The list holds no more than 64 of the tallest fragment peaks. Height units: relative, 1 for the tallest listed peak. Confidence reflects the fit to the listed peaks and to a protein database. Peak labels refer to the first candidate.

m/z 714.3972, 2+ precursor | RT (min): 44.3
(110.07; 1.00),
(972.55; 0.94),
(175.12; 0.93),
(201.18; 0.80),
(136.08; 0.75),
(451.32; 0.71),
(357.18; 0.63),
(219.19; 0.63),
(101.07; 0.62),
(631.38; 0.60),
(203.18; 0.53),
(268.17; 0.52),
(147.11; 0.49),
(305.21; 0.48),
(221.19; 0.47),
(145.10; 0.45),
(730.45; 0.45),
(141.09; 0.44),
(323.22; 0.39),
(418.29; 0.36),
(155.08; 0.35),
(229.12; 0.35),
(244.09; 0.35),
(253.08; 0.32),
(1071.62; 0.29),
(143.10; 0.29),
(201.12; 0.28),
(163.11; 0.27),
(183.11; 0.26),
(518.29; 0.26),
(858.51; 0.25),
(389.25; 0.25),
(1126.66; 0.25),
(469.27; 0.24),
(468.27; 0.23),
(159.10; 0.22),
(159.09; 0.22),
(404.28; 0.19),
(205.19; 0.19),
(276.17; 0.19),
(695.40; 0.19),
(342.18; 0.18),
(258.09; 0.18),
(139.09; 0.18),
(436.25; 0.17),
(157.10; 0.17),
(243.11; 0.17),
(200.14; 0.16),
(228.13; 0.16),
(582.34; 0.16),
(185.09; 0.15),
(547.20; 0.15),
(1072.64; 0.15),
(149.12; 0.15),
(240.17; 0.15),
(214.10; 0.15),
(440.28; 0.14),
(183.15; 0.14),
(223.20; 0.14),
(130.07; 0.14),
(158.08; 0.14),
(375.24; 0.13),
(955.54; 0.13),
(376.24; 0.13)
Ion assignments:
- 175.12: y1+ +R
- 276.17: y2+ +T
- 389.25: y3+ +L
- 518.29: y4+ +E
- 631.38: y5+ +L
- 730.45: y6+ +V
- 858.51: y7+ +Q
- 972.55: y8+ +N
- 1071.62: y9+ +V
- 229.12: b2+ +ID
- 357.18: b3+ +Q
- 201.12: a2+
- 342.18: int QVN
- 101.07: imm Q
Top hit: IDQVNQVLELTR
Estimated confidence: high
Mods: none
Molecular formula: C61H106N18O21
Calculated mass: 1426.7780 Da
Mass error: +1.3 ppm
Matched intensity: 29%
Organism: Penaeus vannamei
Order not shown by the fragments: I1-D2

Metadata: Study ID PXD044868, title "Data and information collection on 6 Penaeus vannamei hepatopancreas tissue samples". Derived from Penaeus vannamei. Conditions of this sample: material: hepatopancreas; treatment: white spot syndrome virus infection; time: 12 h post infection. Proteolysis was carried out with trypsin. The instrument was Q Exactive HF.